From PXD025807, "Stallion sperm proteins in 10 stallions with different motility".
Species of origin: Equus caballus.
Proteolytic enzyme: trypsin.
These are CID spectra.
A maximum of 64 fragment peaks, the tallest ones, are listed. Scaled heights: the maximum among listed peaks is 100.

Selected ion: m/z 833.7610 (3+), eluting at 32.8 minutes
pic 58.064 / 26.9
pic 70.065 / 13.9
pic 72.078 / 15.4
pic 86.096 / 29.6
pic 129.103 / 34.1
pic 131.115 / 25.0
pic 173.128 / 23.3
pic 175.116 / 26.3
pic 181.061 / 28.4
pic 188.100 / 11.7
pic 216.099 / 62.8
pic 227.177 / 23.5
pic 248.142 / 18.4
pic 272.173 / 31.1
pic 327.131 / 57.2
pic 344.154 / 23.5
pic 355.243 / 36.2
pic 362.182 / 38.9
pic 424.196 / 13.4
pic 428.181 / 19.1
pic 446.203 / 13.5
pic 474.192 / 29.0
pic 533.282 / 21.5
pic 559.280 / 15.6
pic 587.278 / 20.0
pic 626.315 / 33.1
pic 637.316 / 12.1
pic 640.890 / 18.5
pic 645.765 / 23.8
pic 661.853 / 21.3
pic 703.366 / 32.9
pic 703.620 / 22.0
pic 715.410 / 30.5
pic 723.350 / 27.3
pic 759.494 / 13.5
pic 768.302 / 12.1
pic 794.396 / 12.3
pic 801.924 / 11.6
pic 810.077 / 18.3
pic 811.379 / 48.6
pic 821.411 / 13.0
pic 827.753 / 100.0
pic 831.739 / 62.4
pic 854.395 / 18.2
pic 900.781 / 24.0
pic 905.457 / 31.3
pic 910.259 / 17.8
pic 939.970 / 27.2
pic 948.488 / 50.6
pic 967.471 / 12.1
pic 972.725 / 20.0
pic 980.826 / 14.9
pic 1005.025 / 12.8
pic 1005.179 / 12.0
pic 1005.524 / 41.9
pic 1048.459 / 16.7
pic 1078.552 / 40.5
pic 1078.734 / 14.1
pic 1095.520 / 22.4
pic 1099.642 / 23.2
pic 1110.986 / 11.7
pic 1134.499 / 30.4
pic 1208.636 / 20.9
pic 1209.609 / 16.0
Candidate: QSGAFLSTSEGLILQLMGDAAHPR
Confidence in the match: 90%
Next best: none
PTMs: none | Monoisotopic mass: 2498.2588 Da | Mass error: +1.0 ppm | Bond coverage: 11 of 23 | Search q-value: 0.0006 | Protein: Isochorismatase domain containing 2 (ISOC2, F6TAP4) | Position in protein: 82-105 | Organism: Equus caballus | Measured neutral mass: 2498.261 Da
What each peak is: 827.753 p-H2O^3+, 216.099 b2, 327.131 b4-NH3, 948.488 y18^2+, 1078.552 y20^2+, 362.182 y7^2+, 272.173 y2, 86.096 immonium L/I, 474.192 b5-NH3, 723.350 y7, 939.970 y18-NH3^2+, 175.116 y1, 344.154 b4, 1095.520 y10, 1208.636 y11, 587.278 b6-NH3, 854.395 y8, 1048.459 b11-NH3, 70.065 immonium P, 1005.025 y19^2+, 967.471 y9, 188.100 a2, 801.924 y15-H2O^2+